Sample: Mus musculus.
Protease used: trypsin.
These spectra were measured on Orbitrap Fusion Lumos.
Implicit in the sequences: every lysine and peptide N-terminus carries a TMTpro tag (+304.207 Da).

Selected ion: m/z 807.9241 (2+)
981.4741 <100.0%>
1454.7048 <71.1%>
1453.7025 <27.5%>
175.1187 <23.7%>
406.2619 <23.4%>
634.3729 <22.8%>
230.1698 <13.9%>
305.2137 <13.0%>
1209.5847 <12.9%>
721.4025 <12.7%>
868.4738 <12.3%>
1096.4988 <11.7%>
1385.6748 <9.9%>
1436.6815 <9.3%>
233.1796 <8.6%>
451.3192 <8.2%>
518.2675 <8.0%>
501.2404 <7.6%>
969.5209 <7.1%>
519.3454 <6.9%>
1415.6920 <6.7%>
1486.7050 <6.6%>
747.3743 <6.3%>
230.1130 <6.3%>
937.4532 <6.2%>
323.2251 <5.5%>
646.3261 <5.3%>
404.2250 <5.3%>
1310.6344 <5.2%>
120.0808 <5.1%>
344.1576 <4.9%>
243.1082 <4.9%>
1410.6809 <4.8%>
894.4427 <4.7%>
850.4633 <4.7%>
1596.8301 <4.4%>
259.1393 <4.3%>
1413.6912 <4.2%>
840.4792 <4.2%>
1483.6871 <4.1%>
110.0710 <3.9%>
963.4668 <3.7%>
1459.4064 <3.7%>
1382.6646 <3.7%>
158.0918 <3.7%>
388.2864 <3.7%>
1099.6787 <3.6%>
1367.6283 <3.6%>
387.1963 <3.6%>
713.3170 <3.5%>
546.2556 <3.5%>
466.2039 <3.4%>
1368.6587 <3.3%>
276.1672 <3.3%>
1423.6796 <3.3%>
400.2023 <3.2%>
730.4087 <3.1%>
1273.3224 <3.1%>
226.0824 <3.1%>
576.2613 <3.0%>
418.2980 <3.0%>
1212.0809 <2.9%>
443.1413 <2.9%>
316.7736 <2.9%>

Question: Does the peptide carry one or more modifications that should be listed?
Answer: The answer is no.

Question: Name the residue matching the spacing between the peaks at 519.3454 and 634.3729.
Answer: The spacing comes out at 115.0275. That corresponds to aspartate (D), residue mass 115.0269.

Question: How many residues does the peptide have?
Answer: 11 residues.

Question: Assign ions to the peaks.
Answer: y1 = 175.1187, y2 = 276.1672, y3 = 404.2250, y4 = 518.2675, y5 = 646.3261, y6 = 747.3743, y7 = 894.4427, y8 = 981.4741, y9 = 1096.4988, y10 = 1209.5847, b1 = 406.2619, b2 = 519.3454, b3 = 634.3729, b4 = 721.4025, b5 = 868.4738, b6 = 969.5209, y1-17 = 158.0918, y2-17 = 259.1393, y3-17 = 387.1963, y4-17 = 501.2404, y8-18 = 963.4668, b5-18 = 850.4633, a5 = 840.4792, int TQ = 230.1130, int QN = 243.1082, int TQN = 344.1576, immonium F = 120.0808, whole tag = 305.2137

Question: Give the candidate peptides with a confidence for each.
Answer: TIDSFTQNQTR
Conf.: confident